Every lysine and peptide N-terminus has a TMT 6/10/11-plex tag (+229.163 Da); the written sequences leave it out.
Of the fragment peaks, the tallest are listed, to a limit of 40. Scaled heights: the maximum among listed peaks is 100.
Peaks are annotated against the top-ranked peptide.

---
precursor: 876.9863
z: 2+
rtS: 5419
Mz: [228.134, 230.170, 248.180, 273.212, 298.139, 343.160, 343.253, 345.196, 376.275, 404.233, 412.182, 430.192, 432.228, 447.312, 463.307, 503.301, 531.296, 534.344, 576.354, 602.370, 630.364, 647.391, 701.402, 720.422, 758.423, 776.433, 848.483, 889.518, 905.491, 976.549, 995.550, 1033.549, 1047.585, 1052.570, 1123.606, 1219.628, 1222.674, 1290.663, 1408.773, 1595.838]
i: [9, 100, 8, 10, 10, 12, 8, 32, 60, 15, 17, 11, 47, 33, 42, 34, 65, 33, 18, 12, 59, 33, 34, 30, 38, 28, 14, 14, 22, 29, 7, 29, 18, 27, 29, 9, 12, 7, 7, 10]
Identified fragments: 376.275 (y1 +K); 463.307 (y2 +S); 534.344 (y3 +A); 720.422 (y4 +W); 848.483 (y5 +Q); 995.550 (y6 +F); 1052.570 (y7 +G); 1123.606 (y8 +A); 1222.674 (y9 +V); 1408.773 (y11 +SV); 345.196 (b1 +D); 432.228 (b2 +S); 531.296 (b3 +V); 630.364 (b4 +V); 701.402 (b5 +A); 758.423 (b6 +G); 905.491 (b7 +F); 1033.549 (b8 +Q); 1219.628 (b9 +W); 1290.663 (b10 +A); 404.233 (a2); 503.301 (a3); 602.370 (a4); 228.134 (int. VAG); 230.170 (tag ion)
Best hit: DSVVAGFQWASK
Posterior probability: 0.99
Lower-ranked matches: n/a
PTMs: only the fixed ones
Calculated monoisotopic mass: 1751.9612 Da
Mass error: -1.8 ppm
Matched intensity: 75%
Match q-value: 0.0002
From protein: Eukaryotic translation elongation factor 2 (eEF2, P13060)
Location: 663-674
Protein's organism: Drosophila melanogaster

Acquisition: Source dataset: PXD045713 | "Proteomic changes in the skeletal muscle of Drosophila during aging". Origin (species): Drosophila melanogaster. Conditions of this sample: run type: fraction series; strain: w1118; material: thorax (skeletal muscle), male; mixed conditions: age 1 week and 8 weeks; fraction: 2. Protease used: trypsin. Instrument: Orbitrap Fusion; fragmentation: HCD.